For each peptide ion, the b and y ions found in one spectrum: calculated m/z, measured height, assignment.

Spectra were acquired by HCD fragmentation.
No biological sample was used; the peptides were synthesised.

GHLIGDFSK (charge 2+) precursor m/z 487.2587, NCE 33
147.113   14.9 [y1]
195.088   100.0 [b2]
234.145   18.4 [y2]
308.172   41.7 [b3]
381.213   21.2 [y3]
414.206   0.4 [b8++]
421.256   4.7 [b4]
458.748   9.7 [y8++]
496.240   3.4 [y4]
553.262   23.6 [y5]
593.304   7.4 [b6]
666.346   30.7 [y6]
740.373   2.9 [b7]
779.430   39.1 [y7]
827.405   1.1 [b8]

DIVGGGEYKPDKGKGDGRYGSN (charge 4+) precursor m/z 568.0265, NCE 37
133.061   98.8 [y1]
229.118   83.8 [b2]
328.187   5.2 [b3]
477.225   14.3 [y9++]
499.251   4.2 [b6]
505.736   14.6 [y10++]
547.938   5.0 [y15+++]
569.784   52.1 [y11++]
609.959   9.2 [y17+++]
627.297   27.6 [y12++]
628.966   21.4 [y18+++]
647.973   99.3 [y19+++]
653.300   54.0 [y6]
675.823   100.0 [y13++]
680.996   31.2 [y20+++]
739.871   32.4 [y14++]
768.327   12.7 [y7]
821.403   33.6 [y15++]
825.349   73.0 [y8]
885.924   5.7 [y16++]
914.435   5.9 [y17++]
915.461   5.2 [b18++]
942.945   18.0 [y18++]
953.444   11.9 [y9]
971.456   33.6 [y19++]
1010.465   27.7 [y10]
1138.560   9.1 [y11]
1350.640   7.8 [y13]

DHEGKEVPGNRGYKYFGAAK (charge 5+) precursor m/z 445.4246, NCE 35
127.050   0.6 [b2++]
145.097   1.0 [y3++]
147.113   56.1 [y1]
218.150   37.3 [y2]
247.142   8.2 [y5++]
253.093   92.5 [b2]
284.130   3.8 [b5++]
289.187   12.7 [y3]
328.674   5.2 [y6++]
346.208   60.9 [y4]
348.651   30.7 [b6++]
382.136   36.4 [b3]
392.721   14.0 [y7++]
398.185   21.2 [b7++]
407.199   0.7 [b11+++]
439.157   17.1 [b4]
444.567   6.3 [y12+++]
476.918   100.0 [y13+++]
480.560   1.1 [b13+++]
493.277   37.2 [y5]
523.259   1.4 [b14+++]
567.252   10.2 [b5]
637.836   2.2 [y11++]
656.340   14.2 [y6]
666.346   21.2 [y12++]
696.295   9.8 [b6]
714.873   17.9 [y13++]
784.435   5.5 [y7]
795.363   3.5 [b7]

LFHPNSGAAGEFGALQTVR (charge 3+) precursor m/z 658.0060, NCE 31
175.119   16.2 [y1]
261.160   5.1 [b2]
274.187   6.8 [y2]
308.692   3.9 [y5++]
375.235   19.3 [y3]
398.219   14.4 [b3]
446.256   12.1 [y8++]
448.225   6.1 [b9++]
476.735   8.1 [b10++]
503.294   42.3 [y4]
541.257   11.3 [b11++]
609.314   3.2 [b5]
610.325   3.3 [y12++]
614.791   4.7 [b12++]
616.378   32.3 [y5]
643.302   6.8 [b13++]
687.415   25.6 [y6]
735.362   7.4 [b15++]
744.436   100.0 [y7]
753.368   5.1 [b7]
824.405   26.0 [b8]
891.505   42.0 [y8]
895.442   20.1 [b9]
952.464   24.9 [b10]
1020.547   4.5 [y9]
1077.569   6.0 [y10]
1081.506   42.9 [b11]
1356.633   3.2 [b14]

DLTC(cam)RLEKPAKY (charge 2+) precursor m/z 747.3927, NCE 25
182.081   1.4 [y1]
310.176   13.9 [y2]
381.213   2.4 [y3]
478.266   18.0 [y4]
557.290   2.2 [b9++]
592.808   3.9 [b10++]
606.361   7.6 [y5]
633.337   2.0 [y10++]
656.856   100.0 [b11++]
689.879   18.7 [y11++]
888.424   10.7 [b7]
1016.519   24.8 [b8]

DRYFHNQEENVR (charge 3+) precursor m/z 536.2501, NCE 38
175.119   82.2 [y1]
272.135   41.6 [b2]
274.187   22.7 [y2]
323.661   11.4 [y5++]
360.167   78.1 [b5++]
388.230   49.2 [y3]
417.188   73.3 [b6++]
435.199   34.4 [b3]
444.712   0.8 [y7++]
481.217   16.3 [b7++]
513.242   7.9 [y8++]
517.273   58.2 [y4]
545.739   7.1 [b8++]
582.267   100.0 [b4]
586.776   1.4 [y9++]
610.260   5.1 [b9++]
646.315   44.3 [y5]
667.281   2.4 [b10++]
668.307   1.1 [y10++]
719.326   30.5 [b5]
774.374   25.9 [y6]
833.369   7.8 [b6]
888.417   28.8 [y7]
961.427   0.6 [b7]
1025.476   1.8 [y8]

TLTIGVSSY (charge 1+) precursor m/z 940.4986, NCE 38
182.081   22.6 [y1]
215.139   100.0 [b2]
269.113   19.7 [y2]
316.187   40.0 [b3]
356.145   5.9 [y3]
486.292   6.1 [b5]

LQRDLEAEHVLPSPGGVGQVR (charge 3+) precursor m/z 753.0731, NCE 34
175.119   4.7 [y1]
242.150   0.8 [b2]
274.187   0.7 [y2]
378.206   0.7 [b6++]
385.219   12.9 [y8++]
398.251   0.6 [b3]
402.246   0.4 [y3]
413.725   1.2 [b7++]
428.735   1.4 [y9++]
459.267   3.1 [y4]
477.262   2.0 [y10++]
478.246   3.0 [b8++]
513.278   2.6 [b4]
546.775   94.9 [b9++]
558.336   0.9 [y5]
596.309   20.8 [b10++]
615.357   2.1 [y6]
626.362   1.3 [b5]
651.867   0.5 [y13++]
652.852   5.4 [b11++]
672.379   5.7 [y7]
744.894   0.6 [b13++]
755.405   8.1 [b6]
769.432   21.0 [y8]
793.420   0.4 [b14++]
826.442   8.1 [b7]
856.464   9.6 [y9]
928.487   3.4 [b18++]
953.516   100.0 [y10]
955.484   77.6 [b8]
1066.600   23.5 [y11]
1092.543   7.4 [b9]
1165.669   5.9 [y12]
1191.612   2.9 [b10]
1302.728   0.4 [y13]
1304.696   3.2 [b11]

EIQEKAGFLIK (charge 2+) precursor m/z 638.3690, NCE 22
147.113   82.0 [y1]
243.134   17.5 [b2]
260.197   50.9 [y2]
371.193   24.2 [b3]
373.281   16.0 [y3]
500.235   20.2 [b4]
517.306   100.0 [y9++]
520.349   7.6 [y4]
565.316   10.0 [b10++]
573.848   52.1 [y10++]
577.371   32.5 [y5]
628.330   14.2 [b5]
648.408   45.9 [y6]
699.367   17.1 [b6]
756.389   5.0 [b7]
776.503   30.5 [y7]
903.457   11.6 [b8]
905.545   32.0 [y8]
1016.541   46.1 [b9]
1033.604   31.5 [y9]
1129.625   40.2 [b10]

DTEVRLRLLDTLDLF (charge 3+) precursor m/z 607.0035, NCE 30
166.086   22.3 [y1]
217.082   0.3 [b2]
279.170   3.5 [y2]
548.827   1.5 [b9++]
606.341   9.1 [b10++]
656.865   7.6 [b11++]
713.407   9.2 [b12++]
770.920   100.0 [b13++]
827.462   24.4 [b14++]

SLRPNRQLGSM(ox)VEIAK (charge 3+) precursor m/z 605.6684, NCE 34
147.113   72.1 [y1]
201.123   20.6 [b2]
218.150   41.3 [y2]
331.234   10.1 [y3]
357.224   8.6 [b3]
362.714   9.1 [b6++]
555.312   11.2 [b10++]
628.830   31.8 [b11++]
678.364   23.8 [b12++]
742.886   100.0 [b13++]
799.428   29.3 [b14++]
834.946   15.7 [b15++]

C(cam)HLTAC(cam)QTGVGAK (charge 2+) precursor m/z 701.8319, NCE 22
147.113   6.5 [y1]
275.171   25.2 [y3]
298.097   100.0 [b2]
411.181   62.7 [b3]
431.261   10.0 [y5]
512.229   24.1 [b4]
532.309   5.9 [y6]
583.266   13.4 [b5]
593.261   5.6 [b11++]
621.817   21.5 [y12++]
660.367   5.7 [y7]
743.296   5.2 [b6]
820.398   26.0 [y8]
891.435   38.2 [y9]
972.403   4.9 [b8]
992.483   88.6 [y10]
1105.567   84.9 [y11]
1128.492   14.5 [b10]
1256.551   10.3 [b12]

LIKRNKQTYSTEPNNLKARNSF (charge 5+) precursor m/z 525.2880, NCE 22
166.086   2.6 [y1]
382.565   4.8 [b9+++]
387.544   17.2 [y10+++]
411.575   3.3 [b10+++]
418.243   0.7 [y7++]
445.258   3.7 [b11+++]
464.241   2.5 [y12+++]
475.264   1.2 [y8++]
488.272   29.5 [b12+++]
491.811   0.7 [b8++]
532.286   2.0 [y9++]
573.343   2.9 [b9++]
580.812   100.0 [y10++]
594.299   1.1 [y5]
616.859   5.7 [b10++]
645.333   11.9 [y11++]
667.383   10.9 [b11++]
695.857   8.3 [y12++]
731.904   9.7 [b12++]
739.373   5.5 [y13++]

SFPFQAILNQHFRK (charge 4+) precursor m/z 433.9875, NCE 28
147.113   57.3 [y1]
235.108   27.7 [b2]
332.160   6.2 [b3]
415.225   48.2 [y6++]
450.282   10.3 [y3]
471.767   100.0 [y7++]
500.281   65.6 [y12+++]
528.309   50.3 [y8++]
563.828   73.1 [y9++]
587.341   18.4 [y4]
627.857   31.2 [y10++]
701.391   18.5 [y11++]
715.400   5.9 [y5]
829.443   20.3 [y6]